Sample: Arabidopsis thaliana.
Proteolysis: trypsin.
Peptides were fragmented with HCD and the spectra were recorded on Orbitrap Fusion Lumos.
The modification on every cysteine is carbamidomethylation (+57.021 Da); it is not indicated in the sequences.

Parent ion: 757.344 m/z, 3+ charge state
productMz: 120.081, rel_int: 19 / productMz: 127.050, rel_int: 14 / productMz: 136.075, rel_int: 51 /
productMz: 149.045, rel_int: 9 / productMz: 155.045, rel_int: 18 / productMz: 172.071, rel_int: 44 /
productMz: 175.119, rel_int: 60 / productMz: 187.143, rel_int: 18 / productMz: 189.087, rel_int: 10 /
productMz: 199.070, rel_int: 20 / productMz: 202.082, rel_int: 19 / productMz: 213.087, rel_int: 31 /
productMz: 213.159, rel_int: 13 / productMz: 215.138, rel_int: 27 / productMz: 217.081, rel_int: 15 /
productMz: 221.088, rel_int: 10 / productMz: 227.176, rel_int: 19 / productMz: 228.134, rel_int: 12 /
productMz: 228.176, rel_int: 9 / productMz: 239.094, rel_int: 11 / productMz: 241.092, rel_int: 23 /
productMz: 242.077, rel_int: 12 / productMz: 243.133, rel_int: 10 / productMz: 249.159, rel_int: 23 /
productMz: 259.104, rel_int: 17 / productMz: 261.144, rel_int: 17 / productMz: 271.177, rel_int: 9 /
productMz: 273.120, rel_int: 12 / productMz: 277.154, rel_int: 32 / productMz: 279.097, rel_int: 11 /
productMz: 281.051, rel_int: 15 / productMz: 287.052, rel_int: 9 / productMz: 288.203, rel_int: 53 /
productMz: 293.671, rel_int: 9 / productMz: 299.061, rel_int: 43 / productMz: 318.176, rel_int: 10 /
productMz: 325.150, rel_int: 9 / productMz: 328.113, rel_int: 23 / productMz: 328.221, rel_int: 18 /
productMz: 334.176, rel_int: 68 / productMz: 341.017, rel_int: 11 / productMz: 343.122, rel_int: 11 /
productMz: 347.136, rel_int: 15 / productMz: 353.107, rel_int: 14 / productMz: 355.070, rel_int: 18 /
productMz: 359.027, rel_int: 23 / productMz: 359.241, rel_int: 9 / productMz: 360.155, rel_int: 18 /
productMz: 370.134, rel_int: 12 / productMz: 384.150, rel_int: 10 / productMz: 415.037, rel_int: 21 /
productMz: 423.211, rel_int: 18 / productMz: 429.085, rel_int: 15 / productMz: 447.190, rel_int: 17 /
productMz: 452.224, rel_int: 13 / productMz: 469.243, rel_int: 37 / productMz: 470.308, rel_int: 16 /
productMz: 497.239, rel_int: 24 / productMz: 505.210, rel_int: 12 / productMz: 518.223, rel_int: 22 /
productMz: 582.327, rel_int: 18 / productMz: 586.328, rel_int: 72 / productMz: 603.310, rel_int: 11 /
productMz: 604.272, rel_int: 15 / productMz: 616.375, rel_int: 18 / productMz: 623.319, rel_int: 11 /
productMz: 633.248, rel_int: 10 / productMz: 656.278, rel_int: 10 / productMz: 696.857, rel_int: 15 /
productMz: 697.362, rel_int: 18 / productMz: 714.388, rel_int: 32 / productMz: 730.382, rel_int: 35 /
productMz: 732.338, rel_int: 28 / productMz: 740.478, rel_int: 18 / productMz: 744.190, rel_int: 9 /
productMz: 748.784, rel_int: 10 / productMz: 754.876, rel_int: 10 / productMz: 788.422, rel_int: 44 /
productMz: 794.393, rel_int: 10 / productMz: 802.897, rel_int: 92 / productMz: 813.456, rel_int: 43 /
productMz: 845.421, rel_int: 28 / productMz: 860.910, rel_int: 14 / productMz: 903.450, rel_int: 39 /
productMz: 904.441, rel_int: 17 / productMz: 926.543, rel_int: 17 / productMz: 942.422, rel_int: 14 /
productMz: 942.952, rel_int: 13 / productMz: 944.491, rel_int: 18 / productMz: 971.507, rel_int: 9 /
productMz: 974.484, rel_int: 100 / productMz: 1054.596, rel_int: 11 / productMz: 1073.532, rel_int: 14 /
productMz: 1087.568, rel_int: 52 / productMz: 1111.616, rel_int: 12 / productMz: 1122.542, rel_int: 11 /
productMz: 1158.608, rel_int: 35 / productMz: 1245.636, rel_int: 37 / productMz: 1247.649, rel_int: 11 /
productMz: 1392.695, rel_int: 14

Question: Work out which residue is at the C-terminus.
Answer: Arginine, R.

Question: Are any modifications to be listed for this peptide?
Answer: The answer is no.

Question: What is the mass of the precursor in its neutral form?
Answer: The m/z less the proton mass (1.00728), all multiplied by 3, is 2269.010 Da.

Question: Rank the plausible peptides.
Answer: GNSEYDPDFSAIADGDKEALR
Match probability: 99%

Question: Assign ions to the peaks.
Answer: 120.08 Imm-F | 136.08 Imm-Y | 155.05 b2-NH3 | 172.07 b2 | 175.12 y1 | 241.09 b3-H2O | 242.08 b3-NH3 | 259.10 b3 | 271.18 y2-NH3 | 288.20 y2 | 328.11 DPD internal | 359.24 y3 | 360.16 PDF internal | 370.13 b4-H2O | 452.22 y8++ | 518.22 PDFSA internal | 616.38 y5 | 623.32 y12++ | 696.86 y13++ | 697.36 y13++ isotope | 788.42 y7 | 802.90 y15++ | 903.45 y8 | 974.48 y9 | 1087.57 y10 | 1158.61 y11 | 1245.64 y12 | 1392.70 y13

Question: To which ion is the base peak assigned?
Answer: You are looking at y9 at m/z 974.484, which corresponds to the last 9 residues (ADGDKEALR), charge 1+.

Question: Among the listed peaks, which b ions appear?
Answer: b2 and b3.